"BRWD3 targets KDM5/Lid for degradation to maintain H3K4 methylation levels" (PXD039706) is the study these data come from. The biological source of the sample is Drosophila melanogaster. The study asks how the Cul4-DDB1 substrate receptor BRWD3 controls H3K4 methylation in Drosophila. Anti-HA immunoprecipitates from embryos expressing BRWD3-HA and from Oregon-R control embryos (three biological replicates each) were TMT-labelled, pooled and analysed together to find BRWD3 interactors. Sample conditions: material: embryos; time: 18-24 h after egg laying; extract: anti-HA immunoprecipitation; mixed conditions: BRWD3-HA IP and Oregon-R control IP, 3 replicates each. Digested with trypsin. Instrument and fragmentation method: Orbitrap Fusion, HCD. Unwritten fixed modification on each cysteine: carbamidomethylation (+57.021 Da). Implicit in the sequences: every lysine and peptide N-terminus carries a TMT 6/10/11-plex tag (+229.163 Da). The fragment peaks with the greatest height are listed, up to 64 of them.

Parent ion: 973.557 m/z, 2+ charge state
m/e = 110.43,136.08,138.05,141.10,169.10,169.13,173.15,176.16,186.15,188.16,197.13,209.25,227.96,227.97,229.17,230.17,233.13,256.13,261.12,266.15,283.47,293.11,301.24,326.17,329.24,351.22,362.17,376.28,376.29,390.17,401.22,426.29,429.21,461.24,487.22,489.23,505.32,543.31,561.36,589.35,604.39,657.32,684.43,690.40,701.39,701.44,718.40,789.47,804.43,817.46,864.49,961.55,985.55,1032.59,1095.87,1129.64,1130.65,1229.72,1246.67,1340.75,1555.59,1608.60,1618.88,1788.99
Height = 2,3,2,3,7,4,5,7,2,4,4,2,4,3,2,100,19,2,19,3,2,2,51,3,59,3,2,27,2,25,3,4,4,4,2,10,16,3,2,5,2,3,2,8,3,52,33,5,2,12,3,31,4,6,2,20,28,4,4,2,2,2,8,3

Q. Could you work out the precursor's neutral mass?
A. From (m/z − 1.00728) × 2 we get 1945.099 Da.

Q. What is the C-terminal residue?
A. That is lysine (K).

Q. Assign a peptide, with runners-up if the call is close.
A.
#1 VPYEVPAPYPVEK | 99%

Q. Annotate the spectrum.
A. 230.17 is intact tag | 329.24 is b1 | 701.44 is y4 | 301.24 is a1 | 718.40 is b4 | 961.55 is y6 | 1130.65 is y8 13C | 376.28 is y1 | 390.17 is int. PYE | 1129.64 is y8 | 233.13 is int. PY-CO | 261.12 is int. PY | 505.32 is y2 | 817.46 is b5 | 489.23 is int. PYEV | 690.40 is a4 | 169.10 is int. PA | 1032.59 is y7 | 789.47 is a5 | 589.35 is b3 | 429.21 is int. PAPY | 426.29 is b2 | 985.55 is b7 | 197.13 is int. VP | 169.13 is int. VP-CO | 326.17 is int. EVP | 864.49 is y5 | 136.08 is imm(Y) | 657.32 is int. PYEVPA | 141.10 is int. PA-CO | 266.15 is int. PAP | 604.39 is y3 | 293.11 is int. YE | 561.36 is a3

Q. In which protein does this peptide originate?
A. RH73259p (Vajk1, Q9V3G8), residues 133 to 145.

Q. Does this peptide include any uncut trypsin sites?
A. None were missed.

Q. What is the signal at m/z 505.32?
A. At m/z 505.32 the ion is y2, which denotes the last 2 residues (EK), charge 1+.